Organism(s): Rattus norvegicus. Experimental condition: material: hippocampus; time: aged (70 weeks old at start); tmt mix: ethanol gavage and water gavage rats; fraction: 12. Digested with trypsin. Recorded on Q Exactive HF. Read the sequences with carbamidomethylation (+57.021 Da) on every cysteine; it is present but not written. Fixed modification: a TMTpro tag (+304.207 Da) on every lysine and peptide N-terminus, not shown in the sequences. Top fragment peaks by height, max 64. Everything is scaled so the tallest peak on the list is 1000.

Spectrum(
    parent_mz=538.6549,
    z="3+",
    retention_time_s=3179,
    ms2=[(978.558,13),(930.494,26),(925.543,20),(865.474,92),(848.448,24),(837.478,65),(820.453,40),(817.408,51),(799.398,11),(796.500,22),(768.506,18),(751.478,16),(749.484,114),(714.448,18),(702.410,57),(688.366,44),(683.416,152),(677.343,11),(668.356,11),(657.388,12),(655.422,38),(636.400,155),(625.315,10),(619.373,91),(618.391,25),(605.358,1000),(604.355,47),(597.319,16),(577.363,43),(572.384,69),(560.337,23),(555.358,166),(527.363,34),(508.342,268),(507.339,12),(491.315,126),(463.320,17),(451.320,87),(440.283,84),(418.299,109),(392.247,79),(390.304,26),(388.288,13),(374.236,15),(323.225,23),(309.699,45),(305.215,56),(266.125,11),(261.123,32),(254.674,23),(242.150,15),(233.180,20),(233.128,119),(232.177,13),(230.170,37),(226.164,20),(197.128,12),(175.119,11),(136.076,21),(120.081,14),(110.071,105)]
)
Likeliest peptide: SVNPYLQGK (high)
Modifications: only the fixed ones
Elemental formula: C61[13C]14H122N14[15N]4O20
Precursor error: -0.3 ppm
Explained intensity: 64%
Bonds covered: 8 of 8
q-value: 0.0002
Source protein: Neuroendocrine protein 7B2 (Scg5, P27682)
Location: 180-188
Peak annotations: 136.076: immonium Y | 226.164: y1++ | 233.128: internal PY-CO | 242.150: internal LQ | 254.674: y2++ | 261.123: internal PY | 305.215: intact tag | 392.247: b1 | 451.320: y1 | 463.320: a2 | 491.315: b2 | 508.342: y2 | 577.363: a3 | 605.358: b3 | 618.391: y3-H2O | 619.373: y3-NH3 | 636.400: y3 | 702.410: b4 | 749.484: y4 | 837.478: a5 | 848.448: b5-NH3 | 865.474: b5 | 978.558: b6